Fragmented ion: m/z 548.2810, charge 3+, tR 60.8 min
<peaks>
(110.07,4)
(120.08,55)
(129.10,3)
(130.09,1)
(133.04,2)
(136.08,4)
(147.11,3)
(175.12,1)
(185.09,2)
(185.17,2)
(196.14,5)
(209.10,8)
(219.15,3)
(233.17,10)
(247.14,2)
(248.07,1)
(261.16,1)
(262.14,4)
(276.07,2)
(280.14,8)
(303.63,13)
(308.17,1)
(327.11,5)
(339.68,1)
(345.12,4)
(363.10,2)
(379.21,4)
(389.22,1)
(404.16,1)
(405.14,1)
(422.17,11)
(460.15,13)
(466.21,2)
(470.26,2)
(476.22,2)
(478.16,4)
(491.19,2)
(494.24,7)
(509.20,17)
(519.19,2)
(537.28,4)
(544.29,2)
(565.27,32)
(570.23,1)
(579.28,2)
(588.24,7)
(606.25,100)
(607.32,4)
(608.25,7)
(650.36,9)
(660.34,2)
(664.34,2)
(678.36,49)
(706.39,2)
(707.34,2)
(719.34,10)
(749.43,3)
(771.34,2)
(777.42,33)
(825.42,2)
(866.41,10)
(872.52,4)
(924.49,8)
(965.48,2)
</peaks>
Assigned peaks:
- imm H, 110.07
- imm F, 120.08
- y1-18, 129.10
- y1-17, 130.09
- imm C(cam), 133.04
- y1, 147.11
- int(PS), 185.09
- b2, 209.10
- int(VF-28), 219.15
- int(FI-28), 233.17
- int(VF), 247.14
- int(SC(cam)), 248.07
- int(FI), 261.16
- y2, 262.14
- int(C(cam)D), 276.07
- b3, 280.14
- y5^2+, 303.63
- int(HAV), 308.17
- int(PSC(cam)-18), 327.11
- b7^2+, 339.68
- int(PSC(cam)), 345.12
- int(SC(cam)D), 363.10
- b4, 379.21
- b8^2+, 389.22
- y3-18, 404.16
- y3-17, 405.14
- y3, 422.17
- int(PSC(cam)D), 460.15
- b5-18, 476.22
- y4-18, 491.19
- b5, 494.24
- y4, 509.20
- a6, 537.28
- b6, 565.27
- y5-18, 588.24
- y5, 606.25
- a7, 650.36
- b7-18, 660.34
- b7, 678.36
- y6, 719.34
- a8, 749.43
- b8, 777.42
- y7, 866.41
- b9, 924.49
- y8, 965.48
Top hit: AHAVDALVFIPSC(cam)DK
Confidence: 99%
Modifications: carbamidomethylation on C13; Calculated monoisotopic mass: 1641.8185 Da; Precursor mass error: +1.6 ppm; Matched intensity: 90%; Protein: Dihydroxy-acid dehydratase (ilvD, A0A857DJ01); Position in protein: 107-121; Protein's organism: Dehalobacter restrictus; Precursor neutral mass: 1641.821 Da; Residues the ladder does not order: A1-H2

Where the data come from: The biological material was derived from Dehalobacter restrictus. Digestion was done with trypsin. Spectra were acquired by HCD fragmentation; the instrument was Orbitrap Exploris 480.